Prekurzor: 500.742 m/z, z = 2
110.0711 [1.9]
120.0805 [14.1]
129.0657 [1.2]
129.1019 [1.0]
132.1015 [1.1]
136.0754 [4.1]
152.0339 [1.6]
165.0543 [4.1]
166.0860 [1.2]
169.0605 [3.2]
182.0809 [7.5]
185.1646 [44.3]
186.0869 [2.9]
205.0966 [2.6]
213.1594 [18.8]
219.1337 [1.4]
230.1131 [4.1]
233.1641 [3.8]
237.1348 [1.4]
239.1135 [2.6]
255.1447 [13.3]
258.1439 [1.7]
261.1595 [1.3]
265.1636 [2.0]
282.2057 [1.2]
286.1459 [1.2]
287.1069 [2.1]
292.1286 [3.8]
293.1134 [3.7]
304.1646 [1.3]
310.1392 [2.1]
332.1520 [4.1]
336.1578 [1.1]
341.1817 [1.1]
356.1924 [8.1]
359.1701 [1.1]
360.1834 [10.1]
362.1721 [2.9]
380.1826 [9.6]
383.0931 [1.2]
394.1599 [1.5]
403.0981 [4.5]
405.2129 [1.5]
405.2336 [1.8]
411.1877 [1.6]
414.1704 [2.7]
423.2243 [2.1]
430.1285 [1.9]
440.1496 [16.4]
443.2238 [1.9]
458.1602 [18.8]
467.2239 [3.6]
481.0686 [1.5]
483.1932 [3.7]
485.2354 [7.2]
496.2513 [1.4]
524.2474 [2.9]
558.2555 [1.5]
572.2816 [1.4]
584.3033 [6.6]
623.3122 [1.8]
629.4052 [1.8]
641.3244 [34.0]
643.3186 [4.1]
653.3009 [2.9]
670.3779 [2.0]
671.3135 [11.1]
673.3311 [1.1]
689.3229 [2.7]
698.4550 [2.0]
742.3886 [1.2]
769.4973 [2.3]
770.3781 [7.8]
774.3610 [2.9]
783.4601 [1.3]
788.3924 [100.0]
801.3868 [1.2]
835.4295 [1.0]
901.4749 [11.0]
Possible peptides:
1. GQSGLFTQY 0.90
Elemental formula: C45H65N11O15 | Calculated monoisotopic mass: 999.4662 Da | Matched intensity: 11% | Order taken from the database: G1-Q2, S3-L5
Ions assigned: {"imm F": 120.0805, "imm Y": 136.0754, "b2-NH3": 169.0605, "y1": 182.0809, "b2": 186.0869, "y2-H2O": 292.1286, "y2-NH3": 293.1134, "y2": 310.1392, "y3-NH3": 394.1599, "y3": 411.1877, "b5": 443.2238, "y4": 558.2555, "b6-H2O": 572.2816, "b7-H2O": 673.3311, "b8-H2O": 801.3868}
Looks chimeric with: VLFGVETHV [z=2] - b2 213.1594, y2 255.1447, y3 356.1924, y4 485.2354, y5 584.3033, y6 641.3244, y7 788.3924, y8 901.4749

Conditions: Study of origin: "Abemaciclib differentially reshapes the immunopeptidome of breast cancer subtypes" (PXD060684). The sample under study is from Homo sapiens. Experimental condition: strain: CAMA-1; material: cell line; health: breast adenocarcinoma (HR+); treatment: abemaciclib. Digestion: none; peptides measured without protease treatment. MS/MS acquired on LTQ FT.